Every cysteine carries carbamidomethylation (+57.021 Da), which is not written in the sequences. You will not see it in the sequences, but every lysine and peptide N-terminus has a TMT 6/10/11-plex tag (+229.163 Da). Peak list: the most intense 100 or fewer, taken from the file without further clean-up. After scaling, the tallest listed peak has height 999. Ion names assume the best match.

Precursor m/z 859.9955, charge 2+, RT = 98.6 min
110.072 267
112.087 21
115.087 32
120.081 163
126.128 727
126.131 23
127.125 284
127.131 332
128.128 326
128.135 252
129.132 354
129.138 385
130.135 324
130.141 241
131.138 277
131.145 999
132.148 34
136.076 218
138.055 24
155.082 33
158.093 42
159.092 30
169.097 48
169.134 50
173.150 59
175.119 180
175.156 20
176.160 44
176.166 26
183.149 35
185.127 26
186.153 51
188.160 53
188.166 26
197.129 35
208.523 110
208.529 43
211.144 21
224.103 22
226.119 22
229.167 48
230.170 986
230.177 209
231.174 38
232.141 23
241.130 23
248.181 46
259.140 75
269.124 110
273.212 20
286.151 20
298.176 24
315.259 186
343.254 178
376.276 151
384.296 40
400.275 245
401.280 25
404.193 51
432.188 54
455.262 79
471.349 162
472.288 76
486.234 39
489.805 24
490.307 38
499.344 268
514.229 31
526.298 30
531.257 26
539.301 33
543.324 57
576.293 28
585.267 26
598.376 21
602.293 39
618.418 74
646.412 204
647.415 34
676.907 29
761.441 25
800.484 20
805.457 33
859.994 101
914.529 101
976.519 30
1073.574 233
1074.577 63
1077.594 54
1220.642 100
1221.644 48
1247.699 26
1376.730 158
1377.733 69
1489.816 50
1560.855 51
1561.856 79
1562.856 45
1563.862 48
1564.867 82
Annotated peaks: y1 = 175.12 | y4 = 472.29 | y5 = 543.32 | y7 = 805.46 | y9 = 976.52 | y10 = 1073.57 | y11 = 1220.64 | y13 = 1376.73 | b1 = 343.25 | b2 = 400.28 | b3 = 499.34 | b4 = 646.41 | b6 = 800.48 | b7 = 914.53 | b8 = 1077.59 | b10 = 1247.70 | y1-NH3 = 158.09 | y2-NH3 = 259.14 | y4-NH3 = 455.26 | y5-NH3 = 526.30 | a1 = 315.26 | a3 = 471.35 | a4 = 618.42 | prec++ = 859.99 | internal PG = 155.08 | internal AP = 169.10 | internal PV-CO = 169.13 | internal PV = 197.13 | internal PGN = 269.12 | internal PVT = 298.18 | internal PGNY = 432.19 | internal PGNYV = 531.26 | internal PGNYVA = 602.29 | imm(R-NH3) = 112.09 | imm(F) = 120.08 | imm(Y) = 136.08 | intact tag = 230.17 | reporter = 126.13 | reporter = 126.13 | reporter = 127.13 | reporter = 127.13 | reporter = 128.13 | reporter = 128.14 | reporter = 129.13 | reporter = 129.14 | reporter = 130.14 | reporter = 130.14 | reporter = 131.14 | reporter = 131.15 | reporter isotope = 132.15 | intact tag isotope = 231.17 | b2 isotope = 401.28 | b4 isotope = 647.42 | y10 isotope = 1074.58 | y11 isotope = 1221.64 | y13 isotope = 1377.73
Peptide candidates:
#1 IGVFPGNYVAPVTR [0.99]
PTMs: only the fixed ones
Share of listed intensity explained: 81%
Cleavages seen: 11 of 13
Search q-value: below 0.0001
Stretches of unproven order: P11-T13

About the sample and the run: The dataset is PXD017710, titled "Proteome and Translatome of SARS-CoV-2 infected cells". The sample material stems from Homo sapiens. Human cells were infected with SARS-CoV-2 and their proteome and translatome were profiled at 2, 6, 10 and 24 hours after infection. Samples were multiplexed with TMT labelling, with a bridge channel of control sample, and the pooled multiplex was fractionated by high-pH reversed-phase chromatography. Enzymatic digestion was performed using trypsin. For these measurements the instrument was Q Exactive HF and fragmentation was done by HCD.